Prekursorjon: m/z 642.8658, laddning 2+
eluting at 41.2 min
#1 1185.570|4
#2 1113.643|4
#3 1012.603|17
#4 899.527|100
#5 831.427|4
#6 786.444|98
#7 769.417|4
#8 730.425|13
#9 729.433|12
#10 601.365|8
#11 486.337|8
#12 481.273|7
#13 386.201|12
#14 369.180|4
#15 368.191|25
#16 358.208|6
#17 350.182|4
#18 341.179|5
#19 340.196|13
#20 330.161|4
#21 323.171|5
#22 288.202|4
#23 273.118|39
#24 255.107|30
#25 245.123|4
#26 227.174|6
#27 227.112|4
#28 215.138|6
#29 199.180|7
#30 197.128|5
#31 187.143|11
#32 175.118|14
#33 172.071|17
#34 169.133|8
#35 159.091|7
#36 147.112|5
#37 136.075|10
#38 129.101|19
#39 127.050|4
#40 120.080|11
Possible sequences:
#1 GNTILGQDVVIR	very strong
Modifications: none
Calculated monoisotopic mass: 1283.7197 Da
Mass error: -2.1 ppm
Matched intensity: 76%
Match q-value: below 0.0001
Source protein: CED-5 (ced-5, G5EEN3)
Species: Caenorhabditis elegans
Measured neutral mass: 1283.717 Da
Peak labels:
899.527  y8
786.444  y7
273.118  b3
255.107  b3-H2O
368.191  b4-H2O
1012.603  y9
172.071  b2
175.118  y1
386.201  b4
187.143  internal TI-CO
601.365  y5
486.337  y4
199.180  internal IL-CO
481.273  b5-H2O
227.174  internal IL
358.208  a4
215.138  internal TI
197.128  internal TI-H2O
288.202  y2
769.417  y7-NH3
245.123  a3
369.180  b4-NH3

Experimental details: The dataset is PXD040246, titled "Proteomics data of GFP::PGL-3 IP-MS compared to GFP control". The sample derives from Caenorhabditis elegans. Sample details: material: embryos; treatment: heat stress (26 °C); extract: GFP-Trap immunoprecipitation. Proteins were digested with trypsin. Instrument and fragmentation method: Orbitrap Exploris 480, HCD.